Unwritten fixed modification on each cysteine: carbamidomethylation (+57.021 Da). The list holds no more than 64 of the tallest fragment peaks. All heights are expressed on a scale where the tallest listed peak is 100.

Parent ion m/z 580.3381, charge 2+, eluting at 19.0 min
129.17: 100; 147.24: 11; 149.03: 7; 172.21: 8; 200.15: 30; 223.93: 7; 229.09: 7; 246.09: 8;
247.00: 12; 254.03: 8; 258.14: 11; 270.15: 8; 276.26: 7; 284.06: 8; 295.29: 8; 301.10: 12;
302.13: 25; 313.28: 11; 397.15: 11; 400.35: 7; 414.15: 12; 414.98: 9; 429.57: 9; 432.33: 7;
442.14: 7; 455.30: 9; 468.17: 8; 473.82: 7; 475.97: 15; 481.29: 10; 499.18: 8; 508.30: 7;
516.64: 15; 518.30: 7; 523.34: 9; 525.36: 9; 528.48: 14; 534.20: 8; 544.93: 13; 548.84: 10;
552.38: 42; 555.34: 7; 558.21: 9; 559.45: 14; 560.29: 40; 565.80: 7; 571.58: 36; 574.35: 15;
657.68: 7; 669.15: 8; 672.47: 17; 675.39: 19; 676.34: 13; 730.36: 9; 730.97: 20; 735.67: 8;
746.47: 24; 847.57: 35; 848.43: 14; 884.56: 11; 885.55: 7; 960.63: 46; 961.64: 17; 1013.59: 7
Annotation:
147.24 y1
574.35 y6
675.39 y7
746.47 y8
847.57 y9
960.63 y10
544.93 y11++
200.15 b2
313.28 b3
885.55 b9
1013.59 b11
129.17 y1-H2O
258.14 y3-NH3
295.29 b3-H2O
172.21 a2
571.58 prec-H2O++
848.43 y9 isotope
961.64 y10 isotope
Proposed peptides: {"AKLTATGEIAGK": 0.99}
Mods: none
Elemental formula: C50H90N14O17
Bond coverage: 8 of 11
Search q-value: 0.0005
Protein match: LAO/AO transport system ATPase (Mchl_0342, B7KZ06)
Position in protein: 260-271
Order not fixed by the main ion series: G7-I9, A10-G11

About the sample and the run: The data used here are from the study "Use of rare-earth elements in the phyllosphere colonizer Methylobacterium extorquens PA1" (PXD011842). The biological source of the sample is Methylorubrum extorquens PA1. Sample details: strain: PA1; material: bacterial cells. Proteolysis was carried out with trypsin. The mass spectrometer used was Orbitrap Fusion, with HCD as the fragmentation method. The fragment scans are low resolution (about ±0.5 m/z).